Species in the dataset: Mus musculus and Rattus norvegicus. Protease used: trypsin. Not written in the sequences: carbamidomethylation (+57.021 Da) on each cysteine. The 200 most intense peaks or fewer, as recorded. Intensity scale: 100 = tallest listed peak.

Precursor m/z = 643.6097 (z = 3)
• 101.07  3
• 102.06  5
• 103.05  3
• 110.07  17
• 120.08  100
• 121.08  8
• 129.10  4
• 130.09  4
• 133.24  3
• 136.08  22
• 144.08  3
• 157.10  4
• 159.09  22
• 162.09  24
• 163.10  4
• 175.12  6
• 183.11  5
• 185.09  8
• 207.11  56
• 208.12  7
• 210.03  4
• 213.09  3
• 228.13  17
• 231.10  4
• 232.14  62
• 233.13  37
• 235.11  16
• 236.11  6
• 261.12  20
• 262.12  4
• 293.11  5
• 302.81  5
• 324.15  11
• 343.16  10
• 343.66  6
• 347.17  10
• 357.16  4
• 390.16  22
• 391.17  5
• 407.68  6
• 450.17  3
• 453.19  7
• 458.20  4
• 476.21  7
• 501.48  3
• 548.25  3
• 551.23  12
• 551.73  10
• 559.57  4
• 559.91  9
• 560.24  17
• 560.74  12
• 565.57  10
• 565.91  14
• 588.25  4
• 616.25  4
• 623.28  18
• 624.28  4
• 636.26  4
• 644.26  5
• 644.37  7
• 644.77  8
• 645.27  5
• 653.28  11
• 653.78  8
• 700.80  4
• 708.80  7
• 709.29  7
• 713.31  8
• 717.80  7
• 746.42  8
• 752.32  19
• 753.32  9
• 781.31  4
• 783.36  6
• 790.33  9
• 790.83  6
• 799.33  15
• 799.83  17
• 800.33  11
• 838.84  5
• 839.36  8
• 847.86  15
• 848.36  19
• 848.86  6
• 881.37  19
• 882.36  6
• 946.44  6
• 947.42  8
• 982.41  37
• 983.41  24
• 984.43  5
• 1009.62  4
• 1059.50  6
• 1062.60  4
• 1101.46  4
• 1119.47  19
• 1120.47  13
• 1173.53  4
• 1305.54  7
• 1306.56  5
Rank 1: FSPYEWHTEEFEDGR
P(correct): 99%
Not ruled out: n/a
Molecular formula: C88H113N21O29; Cleavages seen: 13 of 14; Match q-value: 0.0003; Residues whose order the peaks leave open: F1-S2
Assigned peaks:
m/z 175.12: y1
m/z 232.14: y2
m/z 347.17: y3
m/z 476.21: y4
m/z 623.28: y5
m/z 752.32: y6
m/z 881.37: y7
m/z 982.41: y8
m/z 1119.47: y9
m/z 560.24: y9²⁺
m/z 1305.54: y10
m/z 653.28: y10²⁺
m/z 717.80: y11²⁺
m/z 799.33: y12²⁺
m/z 847.86: y13²⁺
m/z 565.57: y13³⁺
m/z 235.11: b2
m/z 458.20: y4-H2O
m/z 1101.46: y9-H2O
m/z 551.23: y9-H2O²⁺
m/z 708.80: y11-H2O²⁺
m/z 709.29: y11-NH3²⁺
m/z 790.33: y12-H2O²⁺
m/z 207.11: a2
m/z 157.10: int SP-CO
m/z 185.09: int SP
m/z 213.09: int TE-H2O
m/z 231.10: int TE
m/z 233.13: int PY-CO
m/z 261.12: int PY
m/z 293.11: int YE
m/z 324.15: int WH
m/z 390.16: int PYE
m/z 453.19: int EWH
m/z 616.25: int YEWH
m/z 713.31: int PYEWH
m/z 102.06: imm. E
m/z 110.07: imm. H
m/z 120.08: imm. F
m/z 136.08: imm. Y
m/z 159.09: imm. W
m/z 121.08: imm. F iso1
m/z 208.12: a2 iso1
m/z 236.11: b2 iso1
m/z 391.17: int PYE iso1
m/z 551.73: y9-H2O²⁺ iso1
m/z 560.74: y9²⁺ iso1
m/z 565.91: y13³⁺ iso1
m/z 624.28: y5 iso1
m/z 653.78: y10²⁺ iso1
m/z 753.32: y6 iso1
m/z 790.83: y12-H2O²⁺ iso1
m/z 799.83: y12²⁺ iso1
m/z 800.33: y12²⁺ iso2
m/z 848.36: y13²⁺ iso1
m/z 848.86: y13²⁺ iso2
m/z 882.36: y7 iso1
m/z 983.41: y8 iso1
m/z 1120.47: y9 iso1
m/z 1306.56: y10 iso1